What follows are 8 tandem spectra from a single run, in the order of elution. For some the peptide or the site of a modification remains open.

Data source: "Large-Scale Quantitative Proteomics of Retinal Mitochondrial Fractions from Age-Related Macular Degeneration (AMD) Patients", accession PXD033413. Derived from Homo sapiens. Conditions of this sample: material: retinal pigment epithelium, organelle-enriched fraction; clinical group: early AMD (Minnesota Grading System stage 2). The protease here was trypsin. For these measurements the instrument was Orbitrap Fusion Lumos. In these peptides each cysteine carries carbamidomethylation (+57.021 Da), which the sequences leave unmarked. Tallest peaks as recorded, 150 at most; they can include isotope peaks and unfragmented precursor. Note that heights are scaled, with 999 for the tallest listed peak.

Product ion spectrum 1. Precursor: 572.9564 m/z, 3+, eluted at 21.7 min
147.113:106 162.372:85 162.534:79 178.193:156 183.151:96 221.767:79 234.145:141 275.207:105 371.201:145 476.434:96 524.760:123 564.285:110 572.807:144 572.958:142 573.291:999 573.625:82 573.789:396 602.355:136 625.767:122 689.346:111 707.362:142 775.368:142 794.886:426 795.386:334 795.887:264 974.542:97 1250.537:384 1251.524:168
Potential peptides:
1. KPLKPCCACPETKK (strong, 90%)
Annotated peaks: 147.113 -> y1, 275.207 -> y2, 602.355 -> y5, 1250.537 -> y10, 625.767 -> y10(2+), 794.886 -> y13(2+), 572.958 -> parent(3+), 795.386 -> y13(2+) isotope, 795.887 -> y13(2+) 2nd isotope

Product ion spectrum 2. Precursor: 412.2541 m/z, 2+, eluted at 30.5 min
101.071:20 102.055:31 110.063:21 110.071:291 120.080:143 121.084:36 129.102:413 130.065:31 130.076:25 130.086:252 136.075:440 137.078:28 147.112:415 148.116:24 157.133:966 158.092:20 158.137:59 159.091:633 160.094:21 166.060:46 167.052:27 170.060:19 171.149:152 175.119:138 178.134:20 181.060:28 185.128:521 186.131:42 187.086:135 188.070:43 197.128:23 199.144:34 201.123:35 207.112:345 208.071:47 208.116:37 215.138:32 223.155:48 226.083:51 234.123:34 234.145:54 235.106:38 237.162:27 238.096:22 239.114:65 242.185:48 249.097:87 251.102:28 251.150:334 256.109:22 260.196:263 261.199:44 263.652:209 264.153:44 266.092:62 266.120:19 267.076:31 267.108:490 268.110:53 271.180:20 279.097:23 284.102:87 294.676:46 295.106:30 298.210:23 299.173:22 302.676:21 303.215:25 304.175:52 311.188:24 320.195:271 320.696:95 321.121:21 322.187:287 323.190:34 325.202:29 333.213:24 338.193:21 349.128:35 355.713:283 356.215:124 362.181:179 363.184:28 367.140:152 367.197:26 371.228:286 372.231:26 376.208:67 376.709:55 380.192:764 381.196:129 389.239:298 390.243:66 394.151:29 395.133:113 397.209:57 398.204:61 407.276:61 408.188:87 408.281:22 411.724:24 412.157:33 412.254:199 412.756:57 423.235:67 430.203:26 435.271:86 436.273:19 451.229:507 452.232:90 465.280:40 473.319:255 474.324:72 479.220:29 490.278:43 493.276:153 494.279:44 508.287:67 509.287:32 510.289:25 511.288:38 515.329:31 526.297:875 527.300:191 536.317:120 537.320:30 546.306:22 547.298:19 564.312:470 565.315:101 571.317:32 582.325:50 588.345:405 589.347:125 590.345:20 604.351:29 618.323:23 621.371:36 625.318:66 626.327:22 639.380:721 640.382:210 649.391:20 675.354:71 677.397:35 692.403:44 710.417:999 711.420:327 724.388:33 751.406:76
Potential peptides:
1. LALHELK (very strong, 99%)
Annotated peaks: 147.112 -> y1, 260.196 -> y2, 389.239 -> y3, 526.297 -> y4, 263.652 -> y4(2+), 639.380 -> y5, 320.195 -> y5(2+), 710.417 -> y6, 355.713 -> y6(2+), 185.128 -> b2, 298.210 -> b3, 435.271 -> b4, 564.312 -> b5, 677.397 -> b6, 129.102 -> y1-H2O, 130.086 -> y1-NH3, 242.185 -> y2-H2O, 371.228 -> y3-H2O, 508.287 -> y4-H2O, 621.371 -> y5-H2O, 311.188 -> y5-H2O(2+), 692.403 -> y6-H2O, 546.306 -> b5-H2O, 157.133 -> a2, 407.276 -> a4, 536.317 -> a5, 412.254 -> parent(2+), 223.155 -> int. LH-CO, 239.114 -> int. HE-CO, 249.097 -> int. HE-H2O, 251.150 -> int. LH, 267.108 -> int. HE, 322.187 -> int. ALH, 362.181 -> int. LHE-H2O, 380.192 -> int. LHE, 451.229 -> int. ALHE, 493.276 -> int. LHEL, 102.055 -> immonium E, 110.071 -> immonium H, 148.116 -> y1 isotope, 158.137 -> a2 isotope, 186.131 -> b2 isotope, 261.199 -> y2 isotope, 264.153 -> y4(2+) isotope, 268.110 -> int. HE isotope, 320.696 -> y5(2+) isotope, 323.190 -> int. ALH isotope, 356.215 -> y6(2+) isotope, 363.184 -> int. LHE-H2O isotope, 372.231 -> y3-H2O isotope, 381.196 -> int. LHE isotope, 390.243 -> y3 isotope, 408.281 -> a4 isotope, 412.756 -> parent(2+) isotope, 436.273 -> b4 isotope, 452.232 -> int. ALHE isotope, 494.279 -> int. LHEL isotope, 509.287 -> y4-H2O isotope, 527.300 -> y4 isotope, 537.320 -> a5 isotope, 565.315 -> b5 isotope, 640.382 -> y5 isotope, 711.420 -> y6 isotope

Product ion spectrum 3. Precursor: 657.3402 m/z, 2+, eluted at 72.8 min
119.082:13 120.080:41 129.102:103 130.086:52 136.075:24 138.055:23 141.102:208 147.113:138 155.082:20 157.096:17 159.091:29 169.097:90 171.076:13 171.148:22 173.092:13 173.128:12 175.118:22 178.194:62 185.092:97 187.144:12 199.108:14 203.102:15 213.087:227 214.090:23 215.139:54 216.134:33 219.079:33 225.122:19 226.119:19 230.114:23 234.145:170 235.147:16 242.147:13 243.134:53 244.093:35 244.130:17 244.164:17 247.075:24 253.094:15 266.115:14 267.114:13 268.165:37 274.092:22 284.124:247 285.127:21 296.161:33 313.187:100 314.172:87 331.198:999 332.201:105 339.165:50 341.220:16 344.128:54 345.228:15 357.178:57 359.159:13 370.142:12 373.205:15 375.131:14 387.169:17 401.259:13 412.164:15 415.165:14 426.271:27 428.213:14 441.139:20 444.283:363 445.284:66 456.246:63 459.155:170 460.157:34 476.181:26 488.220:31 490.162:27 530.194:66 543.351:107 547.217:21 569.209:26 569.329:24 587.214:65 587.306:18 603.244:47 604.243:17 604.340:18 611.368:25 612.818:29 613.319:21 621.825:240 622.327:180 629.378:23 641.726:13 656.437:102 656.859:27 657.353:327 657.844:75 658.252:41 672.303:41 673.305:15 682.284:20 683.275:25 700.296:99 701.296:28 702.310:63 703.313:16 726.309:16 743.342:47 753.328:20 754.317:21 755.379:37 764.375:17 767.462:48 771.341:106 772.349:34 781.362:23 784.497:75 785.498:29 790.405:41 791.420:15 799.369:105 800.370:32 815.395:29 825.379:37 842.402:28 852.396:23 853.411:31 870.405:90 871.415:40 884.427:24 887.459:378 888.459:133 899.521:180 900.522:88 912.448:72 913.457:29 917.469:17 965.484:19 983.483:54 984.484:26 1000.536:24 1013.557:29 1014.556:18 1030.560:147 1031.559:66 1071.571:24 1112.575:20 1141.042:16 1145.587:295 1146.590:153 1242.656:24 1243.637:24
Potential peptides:
1. APDMDQLVLPSK (very strong, 99%)
Annotated peaks: 147.113 -> y1, 234.145 -> y2, 331.198 -> y3, 444.283 -> y4, 543.351 -> y5, 784.497 -> y7, 899.521 -> y8, 1030.560 -> y9, 1145.587 -> y10, 1242.656 -> y11, 621.825 -> y11(2+), 169.097 -> b2, 284.124 -> b3, 415.165 -> b4, 530.194 -> b5, 771.341 -> b7, 870.405 -> b8, 983.483 -> b9, 129.102 -> y1-H2O, 130.086 -> y1-NH3, 216.134 -> y2-H2O, 313.187 -> y3-H2O, 314.172 -> y3-NH3, 426.271 -> y4-H2O, 767.462 -> y7-NH3, 612.818 -> y11-H2O(2+), 266.115 -> b3-H2O, 753.328 -> b7-H2O, 754.317 -> b7-NH3, 852.396 -> b8-H2O, 965.484 -> b9-H2O, 141.102 -> a2, 387.169 -> a4, 743.342 -> a7, 157.096 -> int. PS-CO, 185.092 -> int. PS, 213.087 -> int. PD, 219.079 -> int. DM-CO, 244.093 -> int. DQ, 247.075 -> int. DM, 341.220 -> int. QLV, 344.128 -> int. PDM, 357.178 -> int. DQL, 375.131 -> int. MDQ, 456.246 -> int. DQLV, 459.155 -> int. PDMD, 488.220 -> int. MDQL, 490.162 -> int. DMDQ, 587.214 -> int. PDMDQ, 700.296 -> int. PDMDQL, 214.090 -> int. PD isotope, 235.147 -> y2 isotope, 285.127 -> b3 isotope, 332.201 -> y3 isotope, 445.284 -> y4 isotope, 460.157 -> int. PDMD isotope, 613.319 -> y11-H2O(2+) isotope, 622.327 -> y11(2+) isotope, 701.296 -> int. PDMDQL isotope, 772.349 -> b7 isotope, 785.498 -> y7 isotope, 871.415 -> b8 isotope, 900.522 -> y8 isotope, 984.484 -> b9 isotope, 1031.559 -> y9 isotope, 1146.590 -> y10 isotope

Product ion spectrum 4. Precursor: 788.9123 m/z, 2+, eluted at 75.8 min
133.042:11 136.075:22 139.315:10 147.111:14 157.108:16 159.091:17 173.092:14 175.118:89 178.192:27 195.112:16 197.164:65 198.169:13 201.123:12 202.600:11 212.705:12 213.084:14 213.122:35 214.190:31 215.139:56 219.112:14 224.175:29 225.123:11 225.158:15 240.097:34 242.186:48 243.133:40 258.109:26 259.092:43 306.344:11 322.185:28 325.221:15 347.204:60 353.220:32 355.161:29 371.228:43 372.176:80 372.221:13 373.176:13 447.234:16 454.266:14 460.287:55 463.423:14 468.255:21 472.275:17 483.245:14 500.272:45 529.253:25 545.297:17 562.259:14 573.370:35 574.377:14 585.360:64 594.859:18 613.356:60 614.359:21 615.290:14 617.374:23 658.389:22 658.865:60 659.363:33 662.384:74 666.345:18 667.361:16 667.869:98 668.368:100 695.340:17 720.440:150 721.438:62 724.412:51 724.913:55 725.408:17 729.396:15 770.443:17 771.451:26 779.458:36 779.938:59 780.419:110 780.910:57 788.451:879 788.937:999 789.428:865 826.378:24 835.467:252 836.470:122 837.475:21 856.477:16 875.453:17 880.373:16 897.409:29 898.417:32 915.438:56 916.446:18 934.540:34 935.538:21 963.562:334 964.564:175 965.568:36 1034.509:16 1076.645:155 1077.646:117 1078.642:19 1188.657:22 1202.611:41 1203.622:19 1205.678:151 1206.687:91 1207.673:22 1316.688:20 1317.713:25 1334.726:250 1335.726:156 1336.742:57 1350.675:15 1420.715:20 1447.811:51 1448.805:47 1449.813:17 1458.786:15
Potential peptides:
1. RAFPAWADTSVLSR (strong, 90%)
Annotated peaks: 175.118 -> y1, 662.384 -> y6, 1034.509 -> y9, 1420.715 -> y13, 472.275 -> b4, 729.396 -> b6, 915.438 -> b8, 1202.611 -> b11, 157.108 -> y1-H2O, 666.345 -> y12-H2O(2+), 898.417 -> b8-NH3, 159.091 -> immonium W, 916.446 -> b8 isotope, 1203.622 -> b11 isotope
Another precursor seems to contribute: KIEEIKDFLLTAR, 2+, precursor 788.46. Ions: 242.186 -> b2, 347.204 -> y3, 371.228 -> b3, 460.287 -> y4, 500.272 -> b4, 573.370 -> y5, 613.356 -> b5, 720.440 -> y6, 835.467 -> y7, 856.477 -> b7, 963.562 -> y8, 1076.645 -> y9, 1334.726 -> y11, 1447.811 -> y12

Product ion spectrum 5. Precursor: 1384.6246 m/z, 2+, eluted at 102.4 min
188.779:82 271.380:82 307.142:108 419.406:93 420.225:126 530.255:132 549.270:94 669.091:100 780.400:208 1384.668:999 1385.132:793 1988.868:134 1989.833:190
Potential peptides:
1. TSAAQAIHPGCGFLSENMEFAELCK (weak, 60%)
Annotated peaks: 307.142 -> y2, 420.225 -> y3, 549.270 -> y4, 1988.868 -> y17, 530.255 -> b6, 780.400 -> b8

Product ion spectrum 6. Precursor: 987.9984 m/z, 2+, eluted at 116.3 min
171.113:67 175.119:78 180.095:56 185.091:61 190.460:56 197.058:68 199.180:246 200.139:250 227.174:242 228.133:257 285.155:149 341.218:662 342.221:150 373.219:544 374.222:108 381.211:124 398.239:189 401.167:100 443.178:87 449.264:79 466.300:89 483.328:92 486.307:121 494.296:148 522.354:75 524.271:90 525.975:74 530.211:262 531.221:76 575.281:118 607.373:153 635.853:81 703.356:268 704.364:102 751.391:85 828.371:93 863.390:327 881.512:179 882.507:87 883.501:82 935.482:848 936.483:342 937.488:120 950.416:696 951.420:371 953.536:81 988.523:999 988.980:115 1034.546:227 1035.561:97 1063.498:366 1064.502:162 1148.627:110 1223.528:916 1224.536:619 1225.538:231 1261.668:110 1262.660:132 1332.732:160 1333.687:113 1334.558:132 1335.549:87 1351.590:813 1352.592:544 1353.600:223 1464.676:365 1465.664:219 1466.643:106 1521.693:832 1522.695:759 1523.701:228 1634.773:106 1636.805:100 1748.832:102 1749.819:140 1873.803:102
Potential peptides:
1. LLNLGLQCLSCGCLPTR (very strong, 99%)
Annotated peaks: 175.119 -> y1, 373.219 -> y3, 486.307 -> y4, 703.356 -> y6, 863.390 -> y7, 950.416 -> y8, 1063.498 -> y9, 1223.528 -> y10, 1351.590 -> y11, 1464.676 -> y12, 1521.693 -> y13, 1634.773 -> y14, 1748.832 -> y15, 227.174 -> b2, 341.218 -> b3, 1334.558 -> y11-NH3, 494.296 -> b5-NH3, 607.373 -> b6-NH3, 199.180 -> a2, 171.113 -> int. LG, 200.139 -> int. LN-CO, 228.133 -> int. LN, 285.155 -> int. NLG, 398.239 -> int. LNLG, 342.221 -> b3 isotope, 374.222 -> y3 isotope, 704.364 -> y6 isotope, 951.420 -> y8 isotope, 1064.502 -> y9 isotope, 1224.536 -> y10 isotope, 1225.538 -> y10 2nd isotope, 1335.549 -> y11-NH3 isotope, 1352.592 -> y11 isotope, 1353.600 -> y11 2nd isotope, 1522.695 -> y13 isotope, 1523.701 -> y13 2nd isotope

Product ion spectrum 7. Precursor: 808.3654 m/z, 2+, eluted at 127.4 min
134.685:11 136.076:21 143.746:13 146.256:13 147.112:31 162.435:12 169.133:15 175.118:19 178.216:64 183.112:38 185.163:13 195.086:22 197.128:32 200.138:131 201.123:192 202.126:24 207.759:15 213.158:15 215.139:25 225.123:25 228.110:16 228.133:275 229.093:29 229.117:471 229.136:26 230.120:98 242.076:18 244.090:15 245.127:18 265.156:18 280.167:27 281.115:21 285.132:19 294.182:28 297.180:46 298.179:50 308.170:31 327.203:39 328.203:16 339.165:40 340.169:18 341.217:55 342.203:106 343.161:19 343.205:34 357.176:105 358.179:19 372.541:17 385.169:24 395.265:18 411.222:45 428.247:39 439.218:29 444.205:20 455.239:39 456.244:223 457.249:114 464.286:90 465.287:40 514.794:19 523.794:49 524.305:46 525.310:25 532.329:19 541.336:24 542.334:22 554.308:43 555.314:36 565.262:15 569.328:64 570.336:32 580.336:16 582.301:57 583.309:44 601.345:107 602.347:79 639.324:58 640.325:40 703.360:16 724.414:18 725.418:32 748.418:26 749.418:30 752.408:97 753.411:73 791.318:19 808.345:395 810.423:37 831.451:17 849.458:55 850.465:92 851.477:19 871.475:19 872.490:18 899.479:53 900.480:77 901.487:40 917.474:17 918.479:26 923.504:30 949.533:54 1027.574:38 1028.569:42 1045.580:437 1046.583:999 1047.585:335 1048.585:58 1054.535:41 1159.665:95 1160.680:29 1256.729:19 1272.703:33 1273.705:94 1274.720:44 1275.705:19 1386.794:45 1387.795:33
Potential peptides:
1. GCDTQMIYDMLLR (strong, 90%)
Annotated peaks: 175.118 -> y1, 532.329 -> y4, 810.423 -> y6, 923.504 -> y7, 1054.535 -> y8, 136.076 -> immonium Y

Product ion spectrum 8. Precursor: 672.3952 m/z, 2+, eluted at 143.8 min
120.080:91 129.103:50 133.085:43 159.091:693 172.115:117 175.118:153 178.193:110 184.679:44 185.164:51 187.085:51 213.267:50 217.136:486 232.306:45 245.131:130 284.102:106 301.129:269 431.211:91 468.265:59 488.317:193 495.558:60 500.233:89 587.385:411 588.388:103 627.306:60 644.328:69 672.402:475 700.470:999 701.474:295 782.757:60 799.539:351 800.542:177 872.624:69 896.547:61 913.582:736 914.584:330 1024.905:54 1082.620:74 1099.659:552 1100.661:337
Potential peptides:
1. MLWNVIVSIIR (very strong, 99%)
Annotated peaks: 175.118 -> y1, 488.317 -> y4, 587.385 -> y5, 700.470 -> y6, 799.539 -> y7, 913.582 -> y8, 1099.659 -> y9, 245.131 -> b2, 431.211 -> b3, 644.328 -> b5, 896.547 -> y8-NH3, 217.136 -> a2, 301.129 -> int. WN, 159.091 -> immonium W, 588.388 -> y5 isotope, 701.474 -> y6 isotope, 800.542 -> y7 isotope, 914.584 -> y8 isotope, 1100.661 -> y9 isotope